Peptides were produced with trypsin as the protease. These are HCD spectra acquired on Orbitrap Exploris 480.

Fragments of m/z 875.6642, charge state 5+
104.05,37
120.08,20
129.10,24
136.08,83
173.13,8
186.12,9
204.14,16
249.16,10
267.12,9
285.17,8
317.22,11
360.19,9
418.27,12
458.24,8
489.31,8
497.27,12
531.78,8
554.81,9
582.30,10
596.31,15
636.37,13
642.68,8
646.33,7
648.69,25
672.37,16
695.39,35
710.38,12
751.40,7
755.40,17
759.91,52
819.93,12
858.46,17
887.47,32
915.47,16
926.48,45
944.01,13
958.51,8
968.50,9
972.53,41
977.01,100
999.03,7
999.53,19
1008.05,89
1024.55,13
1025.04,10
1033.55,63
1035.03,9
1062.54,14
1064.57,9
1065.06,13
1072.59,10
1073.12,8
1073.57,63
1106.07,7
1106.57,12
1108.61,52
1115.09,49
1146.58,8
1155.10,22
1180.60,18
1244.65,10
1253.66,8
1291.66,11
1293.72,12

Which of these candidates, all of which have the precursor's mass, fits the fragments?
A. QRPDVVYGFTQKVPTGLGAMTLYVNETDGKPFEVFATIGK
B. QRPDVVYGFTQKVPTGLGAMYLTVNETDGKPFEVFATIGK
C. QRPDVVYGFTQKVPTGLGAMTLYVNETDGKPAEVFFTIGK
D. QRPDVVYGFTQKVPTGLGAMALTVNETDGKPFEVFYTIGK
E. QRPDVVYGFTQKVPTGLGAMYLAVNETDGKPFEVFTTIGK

Answer: B
b and y ions matched: 34 for A, 36 for B, 32 for C, 25 for D and 28 for E.

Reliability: almost certain
Matched peaks:
* 204.14 = y2 +GK
* 317.22 = y3 +I
* 418.27 = y4 +T
* 489.31 = y5 +A
* 636.37 = y6 +F
* 1108.61 = y10
* 554.81 = y10++
* 1293.72 = y12 +GK
* 755.40 = y14++ +TD
* 819.93 = y15++ +E
* 926.48 = y17++ +VN
* 977.01 = y18++ +T
* 1033.55 = y19++ +L
* 1115.09 = y20++ +Y
* 1180.60 = y21++ +M
* 285.17 = b2 +QR
* 596.31 = b5 +PDV
* 695.39 = b6 +V
* 858.46 = b7 +Y
* 915.47 = b8 +G
* 458.24 = b8++
* 1062.54 = b9 +F
* 531.78 = b9++
* 582.30 = b10++ +T
* 1291.66 = b11 +Q
* 646.33 = b11++
* 710.38 = b12++ +K
* 759.91 = b13++ +V
* 887.47 = b16++ +PTG
* 944.01 = b17++ +L
* 972.53 = b18++ +G
* 648.69 = b18+++
* 1008.05 = b19++ +A
* 672.37 = b19+++
* 1073.57 = b20++ +M
* 1155.10 = b21++ +Y
* 129.10 = y1-H2O
* 186.12 = y2-H2O
* 968.50 = y18-NH3++
* 1024.55 = y19-H2O++
* 1025.04 = y19-NH3++
* 1106.07 = y20-H2O++
* 1106.57 = y20-NH3++
* 751.40 = b13-NH3++
* 999.53 = b19-NH3++
* 1064.57 = b20-H2O++
* 1065.06 = b20-NH3++
* 1253.66 = b23-NH3++
* 104.05 = imm M
* 120.08 = imm F
* 136.08 = imm Y